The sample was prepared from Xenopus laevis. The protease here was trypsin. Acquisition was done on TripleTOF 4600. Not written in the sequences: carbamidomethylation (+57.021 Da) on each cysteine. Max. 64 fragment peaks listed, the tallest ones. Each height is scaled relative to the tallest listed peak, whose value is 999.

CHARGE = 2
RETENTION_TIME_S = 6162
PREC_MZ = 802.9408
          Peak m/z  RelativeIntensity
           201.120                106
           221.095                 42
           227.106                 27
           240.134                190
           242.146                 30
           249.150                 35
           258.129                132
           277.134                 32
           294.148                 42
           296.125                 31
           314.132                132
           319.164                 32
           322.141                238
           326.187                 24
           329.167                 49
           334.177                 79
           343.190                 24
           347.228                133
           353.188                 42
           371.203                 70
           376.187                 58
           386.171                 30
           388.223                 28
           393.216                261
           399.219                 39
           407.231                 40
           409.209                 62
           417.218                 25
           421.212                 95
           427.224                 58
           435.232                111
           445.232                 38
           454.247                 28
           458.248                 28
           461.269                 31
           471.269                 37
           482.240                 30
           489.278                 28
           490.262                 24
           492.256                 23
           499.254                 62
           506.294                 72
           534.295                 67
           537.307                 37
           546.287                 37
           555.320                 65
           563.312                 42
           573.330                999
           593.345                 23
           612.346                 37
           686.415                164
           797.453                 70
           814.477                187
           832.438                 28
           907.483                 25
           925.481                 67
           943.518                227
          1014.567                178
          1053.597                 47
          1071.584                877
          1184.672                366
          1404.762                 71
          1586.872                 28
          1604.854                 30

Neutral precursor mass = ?
1603.867 Da; that is (m/z − 1.00728) times 2.

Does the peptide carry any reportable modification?
No, nothing to report.

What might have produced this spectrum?
VTGYLGAEQLPESLK
Match probability: 99%

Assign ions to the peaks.
y5 at 573.330, y10 at 1071.584, y11 at 1184.672, a4 at 393.216, int(TGY) at 322.141, y8 at 943.518, b3-H2O at 240.134, y7 at 814.477, y9 at 1014.567, y6 at 686.415, y3 at 347.228, int(TGYL) at 435.232, b2 at 201.120, b4 at 421.212, int(GYL) at 334.177, y13 at 1404.762, y7-NH3 at 797.453, b5 at 534.295, y8-H2O at 925.481, y5-H2O at 555.320, y9-NH3^2+ at 499.254, int(LPES) at 427.224, int(GY) at 221.095, y7-NH3^2+ at 399.219, int(GAEQ) at 386.171, int(PE) at 227.106

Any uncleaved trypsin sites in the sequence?
No.

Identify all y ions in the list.
y3, y5, y6, y7, y8, y9, y10, y11 and y13.

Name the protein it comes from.
Malate dehydrogenase (mdh2.L, Q6B4U5), residues 77 to 91 (shared; other genes: 2).

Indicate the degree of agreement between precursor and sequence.
The error is +13.3 ppm relative to the theoretical m/z of 802.9301.